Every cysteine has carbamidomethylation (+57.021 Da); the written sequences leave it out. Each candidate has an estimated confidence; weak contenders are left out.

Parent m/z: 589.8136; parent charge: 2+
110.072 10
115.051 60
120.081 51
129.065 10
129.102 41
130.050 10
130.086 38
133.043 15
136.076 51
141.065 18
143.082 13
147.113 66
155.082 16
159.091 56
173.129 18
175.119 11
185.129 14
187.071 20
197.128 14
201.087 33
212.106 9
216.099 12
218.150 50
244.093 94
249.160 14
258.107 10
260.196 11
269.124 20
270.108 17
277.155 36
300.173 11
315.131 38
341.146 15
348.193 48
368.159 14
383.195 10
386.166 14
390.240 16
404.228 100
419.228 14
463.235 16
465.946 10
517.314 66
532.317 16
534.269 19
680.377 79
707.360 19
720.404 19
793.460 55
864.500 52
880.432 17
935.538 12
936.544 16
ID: GGEAAIYLWAK
Posterior probability: 99%
PTMs: none
Chemical formula: C56H83N13O15
Explained intensity: 77%
Backbone bonds with an ion: 9 of 10
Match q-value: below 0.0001
Neutral mass: 1177.613 Da
Order not fixed by the main ion series: none
Ions assigned: 147.113: y1, 218.150: y2, 404.228: y3, 517.314: y4, 680.377: y5, 793.460: y6, 864.500: y7, 935.538: y8, 115.051: b2, 244.093: b3, 315.131: b4, 386.166: b5, 129.102: y1-H2O, 130.086: y1-NH3, 368.159: b5-H2O, 216.099: a3, 143.082: int(AA), 185.129: int(AI), 187.071: int(GE), 201.087: int(EA), 249.160: int(IY-CO), 258.107: int(GEA), 277.155: int(IY), 300.173: int(LW), 348.193: int(AIY), 390.240: int(IYL), 419.228: int(AAIY), 463.235: int(YLW), 534.269: int(YLWA), 136.076: imm. Y, 159.091: imm. W

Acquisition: The sample was prepared from Solanum lycopersicum. The sample: strain: Micro-Tom; material: stamens from 10 mm floral buds. Digestion protease: trypsin. Data acquired on Q Exactive.